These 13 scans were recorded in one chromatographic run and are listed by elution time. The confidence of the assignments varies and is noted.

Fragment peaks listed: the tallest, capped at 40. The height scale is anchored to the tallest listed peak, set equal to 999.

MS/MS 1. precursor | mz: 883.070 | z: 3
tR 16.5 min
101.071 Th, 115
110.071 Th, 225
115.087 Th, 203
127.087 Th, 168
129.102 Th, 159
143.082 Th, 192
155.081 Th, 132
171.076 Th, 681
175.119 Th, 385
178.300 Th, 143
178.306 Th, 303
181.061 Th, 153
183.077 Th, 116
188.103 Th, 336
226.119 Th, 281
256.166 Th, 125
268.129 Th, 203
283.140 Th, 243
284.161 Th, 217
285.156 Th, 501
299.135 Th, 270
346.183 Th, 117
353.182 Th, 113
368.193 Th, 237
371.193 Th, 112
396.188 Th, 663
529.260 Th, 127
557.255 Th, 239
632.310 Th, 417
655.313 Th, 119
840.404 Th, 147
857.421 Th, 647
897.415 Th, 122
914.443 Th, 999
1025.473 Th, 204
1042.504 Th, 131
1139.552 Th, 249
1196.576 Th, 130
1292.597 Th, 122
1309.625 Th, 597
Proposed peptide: GEP[Oxidation]GLSGEP[Oxidation]SPP[Oxidation]GQP[Oxidation]GPQGPQGTQGNR
Confidence: very low
Other contenders: GEP[Oxidation]GLSGEPSP[Oxidation]P[Oxidation]GQP[Oxidation]GPQGPQGTQGNR (very low)
Measured neutral mass: 2646.188 Da
Interpreted peaks for the leading candidate:
101.071,imm Q
127.087,internal GP-28
143.082,internal P[Oxidation]G-28
155.081,internal GP
171.076,internal P[Oxidation]G
175.119,y1
226.119,internal PQ
268.129,internal PP[Oxidation]G
283.140,internal GPQ
284.161,internal P[Oxidation]GL
299.135,internal P[Oxidation]GQ
346.183,y3
371.193,internal P[Oxidation]GLS
396.188,internal PP[Oxidation]GQ
529.260,a6
557.255,b6
632.310,y6
655.313,y13^2
857.421,y8
897.415,y9-17
914.443,y9
1025.473,y10-17
1042.504,y10
1139.552,y11
1196.576,y12
1292.597,y13-17
1309.625,y13

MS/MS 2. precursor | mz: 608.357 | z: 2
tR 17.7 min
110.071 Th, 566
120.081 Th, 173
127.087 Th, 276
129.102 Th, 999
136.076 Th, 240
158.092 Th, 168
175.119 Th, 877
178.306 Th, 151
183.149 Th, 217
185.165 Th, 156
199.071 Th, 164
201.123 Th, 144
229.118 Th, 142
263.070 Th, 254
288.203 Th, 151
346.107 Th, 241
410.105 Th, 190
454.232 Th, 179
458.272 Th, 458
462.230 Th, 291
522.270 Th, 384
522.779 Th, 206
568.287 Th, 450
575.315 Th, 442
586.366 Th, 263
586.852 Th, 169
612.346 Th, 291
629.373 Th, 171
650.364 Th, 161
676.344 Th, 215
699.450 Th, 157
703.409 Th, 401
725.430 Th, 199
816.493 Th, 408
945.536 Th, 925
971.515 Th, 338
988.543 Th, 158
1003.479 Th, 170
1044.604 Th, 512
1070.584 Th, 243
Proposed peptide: no reliable match
Measured neutral mass: 1214.699 Da

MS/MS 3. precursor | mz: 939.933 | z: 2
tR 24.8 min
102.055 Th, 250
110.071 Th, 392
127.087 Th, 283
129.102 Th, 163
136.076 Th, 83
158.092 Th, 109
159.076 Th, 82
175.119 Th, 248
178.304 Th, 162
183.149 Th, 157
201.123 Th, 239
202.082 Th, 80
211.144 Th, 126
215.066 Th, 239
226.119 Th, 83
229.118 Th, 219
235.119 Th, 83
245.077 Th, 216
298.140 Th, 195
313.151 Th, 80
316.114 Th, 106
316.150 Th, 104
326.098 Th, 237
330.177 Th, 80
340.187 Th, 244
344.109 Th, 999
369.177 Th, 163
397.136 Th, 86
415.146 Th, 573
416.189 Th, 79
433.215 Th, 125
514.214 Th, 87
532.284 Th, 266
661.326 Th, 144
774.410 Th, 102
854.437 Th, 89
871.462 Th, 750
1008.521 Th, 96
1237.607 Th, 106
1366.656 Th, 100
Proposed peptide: [Formyl]-ADEAVENNHPLEVNSGR
Confidence: fairly high
Other contenders: -
Measured neutral mass: 1877.851 Da
Interpreted peaks:
102.055,imm E
110.071,imm H
158.092,y1-17
175.119,y1
183.149,internal PL-28
201.123,internal VE-28
202.082,internal NS
211.144,internal PL
215.066,b2
229.118,internal VE
235.119,internal HP
245.077,internal DE
316.114,a3
326.098,b3-18
340.187,internal PLE
344.109,b3
397.136,b4-18
415.146,b4
416.189,y4-17
433.215,y4
514.214,b5
532.284,y5
661.326,y6
774.410,y7
854.437,y8-17
871.462,y8
1008.521,y9

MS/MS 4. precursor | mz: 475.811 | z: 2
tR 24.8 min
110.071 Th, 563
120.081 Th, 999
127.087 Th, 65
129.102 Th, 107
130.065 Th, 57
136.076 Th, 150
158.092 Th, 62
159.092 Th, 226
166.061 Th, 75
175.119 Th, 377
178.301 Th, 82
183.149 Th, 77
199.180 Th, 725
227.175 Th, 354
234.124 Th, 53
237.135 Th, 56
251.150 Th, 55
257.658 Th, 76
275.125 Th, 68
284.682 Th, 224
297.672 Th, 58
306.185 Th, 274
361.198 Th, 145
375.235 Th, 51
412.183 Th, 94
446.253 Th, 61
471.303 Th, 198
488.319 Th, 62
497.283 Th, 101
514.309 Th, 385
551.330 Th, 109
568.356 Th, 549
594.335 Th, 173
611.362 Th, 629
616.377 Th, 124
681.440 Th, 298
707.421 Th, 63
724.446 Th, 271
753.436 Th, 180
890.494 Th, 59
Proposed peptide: IILPPK[Carbamyl]AR
Confidence: fairly high
Other contenders: -
Measured neutral mass: 949.607 Da
Interpreted peaks:
158.092,y1-17
175.119,y1
199.180,a2
227.175,b2
257.658,y4^2
297.672,y5-17^2
306.185,y5^2
497.283,y4-17
514.309,y4
594.335,y5-17
611.362,y5
707.421,y6-17
724.446,y6

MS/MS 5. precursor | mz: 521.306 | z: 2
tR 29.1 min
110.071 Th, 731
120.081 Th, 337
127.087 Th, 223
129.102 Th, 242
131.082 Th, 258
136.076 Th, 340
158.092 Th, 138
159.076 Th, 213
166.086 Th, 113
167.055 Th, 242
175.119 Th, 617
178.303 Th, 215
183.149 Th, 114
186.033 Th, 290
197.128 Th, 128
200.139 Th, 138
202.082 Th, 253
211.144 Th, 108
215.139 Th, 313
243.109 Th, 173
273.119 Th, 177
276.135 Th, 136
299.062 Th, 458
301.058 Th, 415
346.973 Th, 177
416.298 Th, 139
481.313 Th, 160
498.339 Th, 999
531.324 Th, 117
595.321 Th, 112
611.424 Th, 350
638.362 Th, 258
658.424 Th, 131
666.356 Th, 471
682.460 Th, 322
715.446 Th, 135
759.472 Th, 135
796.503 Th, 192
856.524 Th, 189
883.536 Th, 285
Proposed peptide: SASNALPLIR
Confidence: high
Other contenders: -
Measured neutral mass: 1040.597 Da
Interpreted peaks:
131.082,a2
158.092,y1-17
159.076,b2
175.119,y1
273.119,internal ASN
481.313,y4-17
498.339,y4
611.424,y5
682.460,y6
796.503,y7
883.536,y8

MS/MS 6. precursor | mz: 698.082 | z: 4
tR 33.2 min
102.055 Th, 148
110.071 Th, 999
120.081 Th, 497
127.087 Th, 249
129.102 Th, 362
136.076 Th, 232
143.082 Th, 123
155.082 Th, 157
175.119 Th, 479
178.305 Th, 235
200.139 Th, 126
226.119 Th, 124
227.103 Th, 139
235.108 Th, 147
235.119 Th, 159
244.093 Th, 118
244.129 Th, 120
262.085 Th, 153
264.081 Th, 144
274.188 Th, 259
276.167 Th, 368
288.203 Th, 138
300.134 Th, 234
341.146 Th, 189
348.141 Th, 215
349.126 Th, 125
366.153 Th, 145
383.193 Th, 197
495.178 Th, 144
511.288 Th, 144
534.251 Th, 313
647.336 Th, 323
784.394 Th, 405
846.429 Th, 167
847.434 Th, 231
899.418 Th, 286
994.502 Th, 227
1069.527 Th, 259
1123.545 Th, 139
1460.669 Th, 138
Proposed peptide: NNHPGLDKPENIDFEGIDHIEETR
Confidence: fairly high
Other contenders: -
Measured neutral mass: 2788.299 Da
Interpreted peaks:
102.055,imm E
110.071,imm H
120.081,imm F
127.087,internal PG-28
155.082,internal PG
175.119,y1
227.103,internal PE
235.119,internal HP
244.093,internal EN
244.129,internal DK
276.167,y2
341.146,internal PEN
348.141,b3-18
349.126,b3-17
366.153,b3
383.193,internal PGLD
511.288,internal PGLDK
534.251,y4
647.336,y5
784.394,y6
899.418,y7
994.502,y8-18
1069.527,y9
1460.669,y12

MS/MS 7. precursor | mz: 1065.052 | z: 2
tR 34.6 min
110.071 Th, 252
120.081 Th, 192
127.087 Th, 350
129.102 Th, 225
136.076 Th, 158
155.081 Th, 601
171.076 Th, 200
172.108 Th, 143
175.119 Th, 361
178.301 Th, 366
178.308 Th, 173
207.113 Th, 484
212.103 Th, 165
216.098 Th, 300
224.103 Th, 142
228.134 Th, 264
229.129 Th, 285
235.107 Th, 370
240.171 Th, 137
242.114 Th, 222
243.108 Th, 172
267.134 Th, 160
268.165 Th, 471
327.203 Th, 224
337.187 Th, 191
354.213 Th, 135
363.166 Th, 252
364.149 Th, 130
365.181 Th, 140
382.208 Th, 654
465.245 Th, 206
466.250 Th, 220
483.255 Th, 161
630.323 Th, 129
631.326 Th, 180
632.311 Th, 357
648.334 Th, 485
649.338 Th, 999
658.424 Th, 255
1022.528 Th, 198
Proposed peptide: SFIADVTNEKNHDVLATVR
Confidence: low
Other contenders: -
Measured neutral mass: 2128.089 Da
Interpreted peaks:
110.071,imm H
120.081,imm F
175.119,y1
207.113,a2
235.107,b2
658.424,y6

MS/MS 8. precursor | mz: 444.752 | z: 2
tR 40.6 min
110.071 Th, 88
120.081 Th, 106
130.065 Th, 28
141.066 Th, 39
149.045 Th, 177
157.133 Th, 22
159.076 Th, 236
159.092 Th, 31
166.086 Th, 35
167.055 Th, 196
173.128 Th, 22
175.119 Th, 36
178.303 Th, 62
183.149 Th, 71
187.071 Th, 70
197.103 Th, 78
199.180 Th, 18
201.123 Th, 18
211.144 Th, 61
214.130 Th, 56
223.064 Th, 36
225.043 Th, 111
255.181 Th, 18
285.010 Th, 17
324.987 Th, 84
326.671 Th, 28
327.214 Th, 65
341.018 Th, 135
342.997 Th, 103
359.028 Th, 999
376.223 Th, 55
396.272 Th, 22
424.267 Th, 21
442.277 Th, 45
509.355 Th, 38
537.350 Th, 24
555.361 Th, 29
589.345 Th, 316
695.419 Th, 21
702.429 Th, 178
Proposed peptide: DALGRPLF
Confidence: fairly high
Other contenders: -
Measured neutral mass: 887.489 Da
Interpreted peaks:
120.081,imm F
159.076,a2
166.086,y1
187.071,b2
327.214,internal LGR
376.223,y3
424.267,internal LGRP
589.345,y5
702.429,y6

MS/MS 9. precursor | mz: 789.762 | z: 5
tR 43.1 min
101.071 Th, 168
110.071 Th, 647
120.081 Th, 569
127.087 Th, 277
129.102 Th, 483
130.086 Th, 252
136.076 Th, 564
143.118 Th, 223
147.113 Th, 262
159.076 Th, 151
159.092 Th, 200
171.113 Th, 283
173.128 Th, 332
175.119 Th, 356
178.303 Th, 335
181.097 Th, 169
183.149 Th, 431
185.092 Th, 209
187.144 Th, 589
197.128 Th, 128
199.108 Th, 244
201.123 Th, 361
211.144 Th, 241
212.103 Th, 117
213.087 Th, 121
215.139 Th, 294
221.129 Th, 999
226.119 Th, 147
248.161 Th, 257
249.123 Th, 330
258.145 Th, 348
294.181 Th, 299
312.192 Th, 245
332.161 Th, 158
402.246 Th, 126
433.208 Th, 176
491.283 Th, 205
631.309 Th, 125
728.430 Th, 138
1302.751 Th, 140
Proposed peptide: TFTTPTPITLTGTEDDELLDRHEDEHEDEDGSVTK as its M+1 isotope
Confidence: low
Other contenders: -
Measured neutral mass: 3943.774 Da (M+1 peak)
Interpreted peaks:
110.071,imm H
120.081,imm F
129.102,y1-18
130.086,y1-17
147.113,y1
221.129,a2
248.161,y2
249.123,b2
294.181,internal TPI-18
312.192,internal TPI
332.161,b3-18
433.208,b4-18
491.283,y5
631.309,b6-18

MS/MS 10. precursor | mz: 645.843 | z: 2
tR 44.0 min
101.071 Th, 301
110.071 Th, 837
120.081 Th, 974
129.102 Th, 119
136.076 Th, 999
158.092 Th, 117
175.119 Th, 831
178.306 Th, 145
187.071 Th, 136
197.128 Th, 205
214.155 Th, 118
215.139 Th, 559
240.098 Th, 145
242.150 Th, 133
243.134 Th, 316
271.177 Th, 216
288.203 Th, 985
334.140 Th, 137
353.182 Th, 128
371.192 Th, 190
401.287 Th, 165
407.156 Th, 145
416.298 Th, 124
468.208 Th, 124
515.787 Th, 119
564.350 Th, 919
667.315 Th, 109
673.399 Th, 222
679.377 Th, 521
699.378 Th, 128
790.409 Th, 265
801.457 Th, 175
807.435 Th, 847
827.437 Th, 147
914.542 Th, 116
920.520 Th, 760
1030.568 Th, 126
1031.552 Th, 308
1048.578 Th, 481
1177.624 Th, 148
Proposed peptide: unknown
Measured neutral mass: 1289.671 Da

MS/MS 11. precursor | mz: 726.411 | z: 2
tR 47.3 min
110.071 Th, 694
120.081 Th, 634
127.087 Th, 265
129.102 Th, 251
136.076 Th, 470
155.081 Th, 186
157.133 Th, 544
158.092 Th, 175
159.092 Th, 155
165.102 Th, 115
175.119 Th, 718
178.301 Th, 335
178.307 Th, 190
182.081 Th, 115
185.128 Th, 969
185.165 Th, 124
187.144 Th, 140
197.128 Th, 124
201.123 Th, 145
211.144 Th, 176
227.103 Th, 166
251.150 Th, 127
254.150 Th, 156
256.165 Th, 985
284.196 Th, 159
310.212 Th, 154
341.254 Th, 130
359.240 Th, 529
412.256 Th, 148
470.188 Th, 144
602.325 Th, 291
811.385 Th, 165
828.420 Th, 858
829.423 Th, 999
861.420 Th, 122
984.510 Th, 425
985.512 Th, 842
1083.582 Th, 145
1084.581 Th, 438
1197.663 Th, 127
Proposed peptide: ALALVGVPEAGDALR
Confidence: high
Other contenders: -
Measured neutral mass: 1450.807 Da
Interpreted peaks:
157.133,a2
158.092,y1-17
175.119,y1
185.128,b2
197.128,internal VP
227.103,internal PE
254.150,internal GVP
256.165,b3
284.196,internal ALV
359.240,y3
470.188,internal PEAGD
602.325,y6
828.420,y8
984.510,y10
1083.582,y11

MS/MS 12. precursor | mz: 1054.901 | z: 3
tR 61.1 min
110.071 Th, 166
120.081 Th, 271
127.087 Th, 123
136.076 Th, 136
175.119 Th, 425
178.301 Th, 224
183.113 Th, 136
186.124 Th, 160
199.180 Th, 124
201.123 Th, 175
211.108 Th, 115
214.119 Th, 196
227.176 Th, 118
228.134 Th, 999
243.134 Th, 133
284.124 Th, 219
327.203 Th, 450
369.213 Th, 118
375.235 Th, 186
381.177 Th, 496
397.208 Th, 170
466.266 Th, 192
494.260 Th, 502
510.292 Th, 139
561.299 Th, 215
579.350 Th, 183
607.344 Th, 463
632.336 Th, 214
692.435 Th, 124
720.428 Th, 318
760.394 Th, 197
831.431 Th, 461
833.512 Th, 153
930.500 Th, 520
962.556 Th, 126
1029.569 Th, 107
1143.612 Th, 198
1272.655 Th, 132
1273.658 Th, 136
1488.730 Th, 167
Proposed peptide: INVVTSPPGEIIIIEVSEENVVAQAGETVR
Confidence: fairly high
Other contenders: -
Measured neutral mass: 3161.681 Da
Interpreted peaks:
175.119,y1
183.113,internal VT-18
186.124,internal NV-28
199.180,internal II-28
201.123,internal VT
211.108,b2-17
214.119,internal NV
227.176,internal II
228.134,b2
243.134,internal EI
284.124,internal PGE
327.203,b3
375.235,y3
381.177,internal PPGE
397.208,internal PGEI
494.260,internal PPGEI
510.292,b5-17
561.299,y5
607.344,internal PPGEII
632.336,y6
760.394,y7
831.431,y8
930.500,y9
1029.569,y10
1143.612,y11
1272.655,y12
1273.658,y12 M+1
1488.730,y14

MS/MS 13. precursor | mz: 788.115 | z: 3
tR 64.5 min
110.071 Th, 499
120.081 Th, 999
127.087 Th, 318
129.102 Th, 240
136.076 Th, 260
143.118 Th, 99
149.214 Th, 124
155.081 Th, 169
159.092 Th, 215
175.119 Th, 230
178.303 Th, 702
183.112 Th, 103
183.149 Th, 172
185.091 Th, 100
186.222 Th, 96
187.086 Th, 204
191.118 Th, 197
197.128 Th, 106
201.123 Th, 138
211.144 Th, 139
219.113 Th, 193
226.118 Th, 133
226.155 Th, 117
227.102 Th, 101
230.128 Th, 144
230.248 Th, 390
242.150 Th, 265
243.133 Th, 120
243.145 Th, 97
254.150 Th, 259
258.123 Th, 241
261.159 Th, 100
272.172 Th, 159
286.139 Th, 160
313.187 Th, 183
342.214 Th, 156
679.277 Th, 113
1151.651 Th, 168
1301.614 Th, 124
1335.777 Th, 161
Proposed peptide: AWVTAVGDLLALSLENLGHLIR as its M+1 isotope
Confidence: low
Other contenders: -
Measured neutral mass: 2361.323 Da (M+1 peak)
Interpreted peaks:
110.071,imm H
159.092,imm W
175.119,y1
230.128,a2
258.123,b2
261.159,y4-17^2
286.139,internal GDL
1151.651,y10
1335.777,y12

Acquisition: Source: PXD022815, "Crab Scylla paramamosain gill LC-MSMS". The sample derives from Scylla paramamosain. Enzymatic digestion was performed using trypsin. Spectra were recorded on Orbitrap Fusion Lumos using HCD fragmentation.